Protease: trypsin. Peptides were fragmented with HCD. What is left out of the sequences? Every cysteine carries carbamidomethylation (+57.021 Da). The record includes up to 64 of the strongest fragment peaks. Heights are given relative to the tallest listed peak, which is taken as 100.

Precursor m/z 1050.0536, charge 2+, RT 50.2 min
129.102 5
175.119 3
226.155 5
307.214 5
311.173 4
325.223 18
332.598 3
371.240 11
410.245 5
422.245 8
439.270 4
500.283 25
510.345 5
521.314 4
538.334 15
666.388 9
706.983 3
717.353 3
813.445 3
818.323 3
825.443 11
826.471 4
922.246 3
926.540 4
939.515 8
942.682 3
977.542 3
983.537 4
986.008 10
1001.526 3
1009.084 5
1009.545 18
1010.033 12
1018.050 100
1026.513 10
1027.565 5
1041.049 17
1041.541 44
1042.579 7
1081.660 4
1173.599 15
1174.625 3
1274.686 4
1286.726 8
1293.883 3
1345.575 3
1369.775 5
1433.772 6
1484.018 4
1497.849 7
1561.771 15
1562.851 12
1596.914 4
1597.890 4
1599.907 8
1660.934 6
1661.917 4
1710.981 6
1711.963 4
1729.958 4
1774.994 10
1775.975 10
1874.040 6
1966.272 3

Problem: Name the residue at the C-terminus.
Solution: The residue is arginine (R).

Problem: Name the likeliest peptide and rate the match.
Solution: KPVNVQM[Oxidation]LFSNPLDEPVR (confidence 0.99)

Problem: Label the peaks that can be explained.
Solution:
- 175.119: y1
- 226.155: b2
- 307.214: b3-H2O
- 311.173: internal-PVN
- 325.223: b3
- 371.240: y3
- 422.245: b4-NH3
- 439.270: b4
- 500.283: y4
- 521.314: b5-NH3
- 538.334: b5
- 666.388: b6
- 717.353: y12++
- 825.443: y7
- 986.008: y17++
- 1018.050: precursor-CH4SO++
- 1026.513: y9
- 1041.049: precursor-H2O++
- 1041.541: precursor-NH3++
- 1173.599: y10
- 1561.771: y13

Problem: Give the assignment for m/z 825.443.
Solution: m/z 825.443 is assigned as y7, that is, the last 7 residues (PLDEPVR), charge 1+.